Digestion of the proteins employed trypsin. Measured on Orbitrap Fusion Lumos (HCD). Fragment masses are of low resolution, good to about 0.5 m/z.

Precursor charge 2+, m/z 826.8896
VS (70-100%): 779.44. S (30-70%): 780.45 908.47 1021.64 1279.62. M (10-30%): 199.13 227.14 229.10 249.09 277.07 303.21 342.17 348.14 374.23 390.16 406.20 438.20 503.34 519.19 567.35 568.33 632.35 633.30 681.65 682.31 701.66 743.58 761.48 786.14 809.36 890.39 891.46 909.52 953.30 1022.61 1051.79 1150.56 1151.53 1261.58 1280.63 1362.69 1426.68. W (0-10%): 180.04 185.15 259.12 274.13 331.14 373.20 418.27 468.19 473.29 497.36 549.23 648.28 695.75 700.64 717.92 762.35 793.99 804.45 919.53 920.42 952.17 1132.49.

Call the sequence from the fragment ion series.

The precursor m/z of 826.8896 at charge 2+ translates to a neutral mass of 1651.765 Da.

Reading the y ions from the C-terminus, with water plus a proton (19.018) as the start:
y? 438.20: +419.18 = residues left unassigned
y? 567.35: +129.15 = E
y? 682.31: +114.96 = D
y? 779.44: +97.13 = P
y? 908.47: +129.03 = E
y? 1021.64: +113.17 = L/I
y? 1150.56: +128.92 = E
y? 1279.62: +129.06 = E
y? 1426.68: +147.06 = a mass that would fit F, or M(+15.99)
Step from the final y ion to the whole peptide (MH+): 226.09 = possibly E + P, or L/I + L/I (order not shown)

With a proton (1.007) as the starting point, the b ladder from the N-terminus reads:
b2 227.14: +226.13 = possibly E + P, or L/I + L/I (order not shown)
b3 374.23: +147.09 = a mass that would fit F, or M(+15.99)
b4 503.34: +129.11 = E
b5 632.35: +129.01 = E

What the steps support is [226.13][147.09]EELEPDE[419.18]; they leave the rest open. L = Leu or Ile.

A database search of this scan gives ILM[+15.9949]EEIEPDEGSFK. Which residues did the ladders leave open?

- IL: calculated 226.168, observed 226.13
- M[+15.9949]: calculated 147.035, observed 147.09
- GSFK: calculated 419.217, observed 419.18
Whole peptide: calculated 1651.765 Da, measured 1651.765.

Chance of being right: 99%
Assignments: 438.20 (y4), 567.35 (y5), 682.31 (y6), 779.44 (y7), 908.47 (y8), 1021.64 (y9), 1150.56 (y10), 1279.62 (y11), 1426.68 (y12), 227.14 (b2), 374.23 (b3), 503.34 (b4), 632.35 (b5), 1261.58 (y11-H2O), 568.33 (y5 iso1), 780.45 (y7 iso1), 909.52 (y8 iso1), 1022.61 (y9 iso1), 1151.53 (y10 iso1), 1280.63 (y11 iso1)